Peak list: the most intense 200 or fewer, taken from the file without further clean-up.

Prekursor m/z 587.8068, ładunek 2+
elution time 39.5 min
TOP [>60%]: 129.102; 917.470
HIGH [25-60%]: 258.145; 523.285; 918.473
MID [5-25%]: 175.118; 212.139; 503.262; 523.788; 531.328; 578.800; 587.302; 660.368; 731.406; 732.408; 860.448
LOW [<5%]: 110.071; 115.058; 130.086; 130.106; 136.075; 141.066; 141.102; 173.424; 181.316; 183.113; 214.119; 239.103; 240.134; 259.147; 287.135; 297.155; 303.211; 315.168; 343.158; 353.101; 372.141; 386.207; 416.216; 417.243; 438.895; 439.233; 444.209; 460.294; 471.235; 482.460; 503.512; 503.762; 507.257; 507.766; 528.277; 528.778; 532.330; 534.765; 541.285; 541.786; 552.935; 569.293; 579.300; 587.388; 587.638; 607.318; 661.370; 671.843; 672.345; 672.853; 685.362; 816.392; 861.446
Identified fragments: [(175.118, "y1"), (531.328, "y5"), (660.368, "y6"), (731.406, "y7"), (860.448, "y8"), (917.470, "y9"), (258.145, "b2"), (315.168, "b3"), (444.209, "b4"), (240.134, "b2-H2O"), (297.155, "b3-H2O"), (416.216, "a4"), (578.800, "prec-H2O++"), (259.147, "b2 13C"), (532.330, "y5 13C"), (579.300, "prec-H2O++ 13C"), (661.370, "y6 13C"), (732.408, "y7 13C"), (861.446, "y8 13C"), (918.473, "y9 13C")]
Best match: AK[Carboxymethyl]GEAEATAIR
Probability: 55%
Competing matches: none of these [45%]
Neutral mass: 1173.599 Da

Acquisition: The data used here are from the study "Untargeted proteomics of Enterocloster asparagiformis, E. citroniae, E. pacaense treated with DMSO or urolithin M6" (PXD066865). The sample: material: cell lysate; treatment: vehicle (DMSO); time: 4 h. Cleaved with trypsin. Data acquired on Orbitrap Fusion.